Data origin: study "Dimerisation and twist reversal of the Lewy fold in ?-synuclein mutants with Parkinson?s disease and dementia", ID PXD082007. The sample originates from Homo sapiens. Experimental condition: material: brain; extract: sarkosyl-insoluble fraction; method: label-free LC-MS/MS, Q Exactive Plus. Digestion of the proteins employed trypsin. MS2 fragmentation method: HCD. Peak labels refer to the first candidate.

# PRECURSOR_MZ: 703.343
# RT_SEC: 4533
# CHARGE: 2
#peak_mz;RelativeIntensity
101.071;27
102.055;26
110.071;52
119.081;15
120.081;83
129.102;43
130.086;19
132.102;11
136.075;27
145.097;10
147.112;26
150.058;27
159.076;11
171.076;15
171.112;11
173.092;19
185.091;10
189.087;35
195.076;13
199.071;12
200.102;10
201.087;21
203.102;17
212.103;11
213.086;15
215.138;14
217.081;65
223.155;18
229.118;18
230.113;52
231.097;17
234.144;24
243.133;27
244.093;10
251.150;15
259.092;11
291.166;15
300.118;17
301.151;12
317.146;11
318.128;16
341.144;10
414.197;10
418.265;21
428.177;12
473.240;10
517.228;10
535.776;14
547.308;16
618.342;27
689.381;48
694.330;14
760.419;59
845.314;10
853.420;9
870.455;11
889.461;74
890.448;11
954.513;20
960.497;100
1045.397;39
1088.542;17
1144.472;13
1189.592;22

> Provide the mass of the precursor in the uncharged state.
1404.671 Da, i.e. (m/z − 1.00728) × 2.

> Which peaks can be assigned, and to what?
mz,ion
101.071,imm(Q)
102.055,imm(E)
129.102,y(1)-H2O
130.086,y(1)-NH3
147.112,y(1)
173.092,internal AE-CO
189.087,a(2)
199.071,b(2)-H2O
200.102,internal QA
201.087,internal AE
203.102,internal ET-CO
212.103,internal TQ-H2O
213.086,internal ET-H2O
217.081,b(2)
230.113,internal TQ
231.097,internal ET
234.144,y(2)
300.118,b(3)-H2O
301.151,internal TQA
318.128,b(3)
418.265,y(4)
428.177,b(4)-H2O
517.228,b(5)
535.776,y(11)-H2O^2
547.308,y(5)
618.342,y(6)
689.381,y(7)
694.330,p-H2O^2
760.419,y(8)
889.461,y(9)
960.497,y(10)

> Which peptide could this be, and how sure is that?
SETQAEAAAEALSK
Reliability: almost certain

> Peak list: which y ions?
y1, y2, y4, y5, y6, y7, y8, y9 and y10.

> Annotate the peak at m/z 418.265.
Peak m/z 418.265 -> y(4): the last 4 residues (ALSK), charge 1+.